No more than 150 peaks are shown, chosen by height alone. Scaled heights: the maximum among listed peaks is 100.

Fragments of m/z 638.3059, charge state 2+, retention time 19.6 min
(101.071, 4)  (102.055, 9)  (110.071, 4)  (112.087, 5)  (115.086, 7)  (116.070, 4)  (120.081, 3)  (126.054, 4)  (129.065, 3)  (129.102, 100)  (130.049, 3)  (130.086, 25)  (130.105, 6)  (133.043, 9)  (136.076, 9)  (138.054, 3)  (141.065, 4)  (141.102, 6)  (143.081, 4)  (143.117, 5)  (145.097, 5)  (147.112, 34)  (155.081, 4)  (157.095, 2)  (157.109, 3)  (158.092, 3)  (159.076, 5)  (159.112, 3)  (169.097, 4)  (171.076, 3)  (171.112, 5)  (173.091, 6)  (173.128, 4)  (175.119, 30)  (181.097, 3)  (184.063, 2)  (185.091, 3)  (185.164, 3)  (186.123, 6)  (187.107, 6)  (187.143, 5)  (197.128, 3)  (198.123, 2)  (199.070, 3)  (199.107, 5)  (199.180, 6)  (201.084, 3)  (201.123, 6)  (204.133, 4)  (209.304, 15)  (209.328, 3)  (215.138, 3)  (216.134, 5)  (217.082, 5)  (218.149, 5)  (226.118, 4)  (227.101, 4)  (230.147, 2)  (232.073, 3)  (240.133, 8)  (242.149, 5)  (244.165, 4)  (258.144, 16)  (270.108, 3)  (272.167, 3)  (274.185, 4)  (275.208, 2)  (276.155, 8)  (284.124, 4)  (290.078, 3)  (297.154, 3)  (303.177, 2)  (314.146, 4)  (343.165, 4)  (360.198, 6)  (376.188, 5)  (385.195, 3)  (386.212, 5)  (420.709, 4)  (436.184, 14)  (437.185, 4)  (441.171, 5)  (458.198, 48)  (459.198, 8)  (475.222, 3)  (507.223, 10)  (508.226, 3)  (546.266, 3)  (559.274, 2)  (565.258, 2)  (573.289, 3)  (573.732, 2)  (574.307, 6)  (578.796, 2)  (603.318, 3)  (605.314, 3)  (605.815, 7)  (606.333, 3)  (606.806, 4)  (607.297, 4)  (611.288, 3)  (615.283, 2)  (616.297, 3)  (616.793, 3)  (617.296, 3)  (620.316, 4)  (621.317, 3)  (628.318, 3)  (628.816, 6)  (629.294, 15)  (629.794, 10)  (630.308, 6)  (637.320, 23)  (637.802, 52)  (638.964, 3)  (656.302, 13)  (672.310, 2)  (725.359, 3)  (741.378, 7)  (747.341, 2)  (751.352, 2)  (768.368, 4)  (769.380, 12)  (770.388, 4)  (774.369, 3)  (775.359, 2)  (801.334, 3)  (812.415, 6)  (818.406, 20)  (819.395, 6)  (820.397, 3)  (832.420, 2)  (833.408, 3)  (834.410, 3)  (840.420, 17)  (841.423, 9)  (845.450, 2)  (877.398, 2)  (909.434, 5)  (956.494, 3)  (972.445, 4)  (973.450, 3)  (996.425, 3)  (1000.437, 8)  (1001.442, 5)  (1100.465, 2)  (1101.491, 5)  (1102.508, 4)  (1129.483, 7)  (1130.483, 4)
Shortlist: {"RGEDPTIAC[Carbamidomethyl]Q[Deamidated]K": "99%"}
Chemical formula: C51H86N16O20S; Mass error: +3.7 ppm; Share of listed intensity explained: 43%; Cleavages seen: 6 of 10; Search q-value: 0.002; Order taken from the database: R1-D4, P5-T6
Interpreted peaks:
147.112,y1 +K
276.155,y2 +Q[Deamidated]
436.184,y3 +C[Carbamidomethyl]
507.223,y4 +A
818.406,y7 +PTI
458.198,b4
656.302,b6 +PT
769.380,b7 +I
385.195,b7++
840.420,b8 +A
420.709,b8++
1129.483,b10 +C[Carbamidomethyl]Q[Deamidated]
129.102,y1-H2O
130.086,y1-NH3
258.144,y2-H2O
1101.491,y10-H2O
441.171,b4-NH3
376.188,b7-H2O++
629.294,prec-H2O++
102.055,E immonium
112.087,R-NH3 immonium
133.043,C(cam) immonium
130.105,y1-H2O M+1
437.185,y3 M+1
459.198,b4 M+1
508.226,y4 M+1
629.794,prec-H2O++ M+1
770.388,b7 M+1
841.423,b8 M+1
1130.483,b10 M+1

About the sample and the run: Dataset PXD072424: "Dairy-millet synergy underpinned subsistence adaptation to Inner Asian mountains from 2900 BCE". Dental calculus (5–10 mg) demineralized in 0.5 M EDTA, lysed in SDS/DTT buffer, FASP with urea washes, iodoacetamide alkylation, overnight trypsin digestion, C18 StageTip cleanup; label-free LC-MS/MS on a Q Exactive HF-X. Conditions of this sample: organism: Homo sapiens; material: dental calculus; extract: EDTA demineralization, FASP tryptic digest. Cleaved with trypsin.